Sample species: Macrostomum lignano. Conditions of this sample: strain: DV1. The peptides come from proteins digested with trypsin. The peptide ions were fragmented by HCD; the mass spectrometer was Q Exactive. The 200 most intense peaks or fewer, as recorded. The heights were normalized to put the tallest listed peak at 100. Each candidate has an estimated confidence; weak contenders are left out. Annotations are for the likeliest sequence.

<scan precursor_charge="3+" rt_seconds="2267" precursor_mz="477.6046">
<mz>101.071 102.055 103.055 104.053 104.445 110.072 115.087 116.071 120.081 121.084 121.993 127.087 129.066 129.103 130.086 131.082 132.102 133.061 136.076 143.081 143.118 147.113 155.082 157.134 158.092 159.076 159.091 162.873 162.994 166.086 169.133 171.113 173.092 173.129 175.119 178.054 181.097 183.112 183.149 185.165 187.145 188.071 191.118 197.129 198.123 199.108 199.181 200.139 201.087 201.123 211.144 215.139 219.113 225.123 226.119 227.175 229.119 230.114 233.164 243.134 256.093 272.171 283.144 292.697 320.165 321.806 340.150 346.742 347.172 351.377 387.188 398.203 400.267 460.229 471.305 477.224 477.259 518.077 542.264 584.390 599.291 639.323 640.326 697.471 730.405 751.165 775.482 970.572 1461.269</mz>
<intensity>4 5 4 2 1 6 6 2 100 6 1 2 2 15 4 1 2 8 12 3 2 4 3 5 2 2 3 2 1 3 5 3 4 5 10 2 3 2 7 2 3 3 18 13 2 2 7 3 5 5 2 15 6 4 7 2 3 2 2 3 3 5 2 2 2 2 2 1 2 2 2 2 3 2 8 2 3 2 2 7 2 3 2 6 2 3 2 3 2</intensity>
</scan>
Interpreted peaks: y1 +R (175.12) | y2 +P (272.17) | y3 +K (400.27) | y4 +A (471.31) | y5 +L (584.39) | y5^2 (292.70) | y6 +L (697.47) | y9 +DSA (970.57) | b2 +FA (219.11) | y1-17 (158.09) | a2 (191.12) | a3 (320.17) | internal SA-28 (131.08) | internal SA (159.08) | internal AE-28 (173.09) | internal LL-28 (199.18) | internal AK (200.14) | internal AE (201.09) | internal LD-28 (201.12) | internal EL-28 (215.14) | internal EL-18 (225.12) | internal LL (227.18) | internal LD (229.12) | internal EL (243.13) | internal LDSA (387.19) | Imm-E (102.06) | Imm-F (120.08) | Imm-F isotope (121.08)
Ranking:
1. FAELDSALLAKPR - 99%
PTMs: none; Mass error: -0.7 ppm; Matched intensity: 55%; Cleavages seen: 8 of 12; Neutral mass: 1429.792 Da